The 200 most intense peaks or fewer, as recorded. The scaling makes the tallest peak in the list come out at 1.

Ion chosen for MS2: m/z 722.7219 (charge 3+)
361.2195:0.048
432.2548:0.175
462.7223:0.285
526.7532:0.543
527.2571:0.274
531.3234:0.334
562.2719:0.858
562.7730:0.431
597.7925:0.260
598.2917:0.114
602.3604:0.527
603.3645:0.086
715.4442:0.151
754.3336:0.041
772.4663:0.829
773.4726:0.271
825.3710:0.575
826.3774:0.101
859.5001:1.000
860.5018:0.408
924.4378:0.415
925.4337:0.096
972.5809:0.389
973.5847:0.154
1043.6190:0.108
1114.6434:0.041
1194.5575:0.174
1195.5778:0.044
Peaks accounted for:
  361.2195 y3 +VSR
  432.2548 y4 +A
  531.3234 y5 +V
  602.3604 y6 +A
  715.4442 y7 +I
  772.4663 y8 +G
  859.5001 y9 +S
  972.5809 y10 +L
  1043.6190 y11 +A
  754.3336 b7
  825.3710 b8 +A
  924.4378 b9 +V
  462.7223 b9(2+)
  526.7532 b10(2+) +Q
  562.2719 b11(2+) +A
  597.7925 b12(2+) +A
  527.2571 b10(2+) isotope
  562.7730 b11(2+) isotope
  598.2917 b12(2+) isotope
  603.3645 y6 isotope
  773.4726 y8 isotope
  826.3774 b8 isotope
  860.5018 y9 isotope
  925.4337 b9 isotope
  973.5847 y10 isotope
First choice: DSVHSVEAVQAALSGIAVAVSR, confident, 99%
Mods: none
Error: -0.1 ppm
Cleavages seen: 13 of 21
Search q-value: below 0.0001
Observed mass: 2165.144 Da
Stretches of unproven order: D1-E7, V20-R22

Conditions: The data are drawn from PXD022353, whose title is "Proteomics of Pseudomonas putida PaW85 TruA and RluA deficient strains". The specimen is from Pseudomonas putida KT2440. Recorded for this sample: strain: PaW85 (KT2440 isogenic); material: whole cells; genotype: truA deletion; medium: M9 glucose + casamino acids; time: mid-log phase. The protein sample was treated with trypsin for digestion. Mass spectrometer: LTQ Orbitrap XL.